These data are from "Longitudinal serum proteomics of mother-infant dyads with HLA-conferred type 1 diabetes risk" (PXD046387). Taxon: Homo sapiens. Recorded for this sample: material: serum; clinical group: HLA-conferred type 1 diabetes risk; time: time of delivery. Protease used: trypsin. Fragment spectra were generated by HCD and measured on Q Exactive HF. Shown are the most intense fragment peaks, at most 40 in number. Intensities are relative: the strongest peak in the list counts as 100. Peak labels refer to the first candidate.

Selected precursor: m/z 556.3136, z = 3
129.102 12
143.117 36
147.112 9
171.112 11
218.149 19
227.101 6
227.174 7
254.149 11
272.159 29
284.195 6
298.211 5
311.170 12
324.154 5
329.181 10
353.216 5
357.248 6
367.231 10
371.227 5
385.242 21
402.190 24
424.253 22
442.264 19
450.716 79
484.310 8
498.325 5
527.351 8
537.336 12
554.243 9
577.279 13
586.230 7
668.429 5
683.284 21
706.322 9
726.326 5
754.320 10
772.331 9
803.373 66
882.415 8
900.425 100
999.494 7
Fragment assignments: 147.112 (y1) | 218.149 (y2) | 577.279 (y5) | 706.322 (y6) | 803.373 (y7) | 402.190 (y7^2) | 900.425 (y8) | 450.716 (y8^2) | 999.494 (y9) | 171.112 (b2) | 284.195 (b3) | 371.227 (b4) | 442.264 (b5) | 668.429 (b7) | 129.102 (y1-18) | 329.181 (y3-18) | 882.415 (y8-18) | 353.216 (b4-18) | 424.253 (b5-18) | 537.336 (b6-18) | 143.117 (a2) | 227.101 (int(PE)) | 227.174 (int(II)) | 254.149 (int(ISA-18)) | 272.159 (int(ISA)) | 298.211 (int(ALL)) | 324.154 (int(PPE)) | 385.242 (int(IISA)) | 554.243 (int(PPETE)) | 586.230 (int(PETEE)) | 683.284 (int(PPETEE))
Match: GIISALLVPPETEEAK, near certain, 99%
Calculated monoisotopic mass: 1665.9189 Da; Bonds covered: 11 of 15; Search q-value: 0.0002; From protein: Apolipoprotein B-100 (APOB, P04114); Residues: 159-174; Protein's organism: Homo sapiens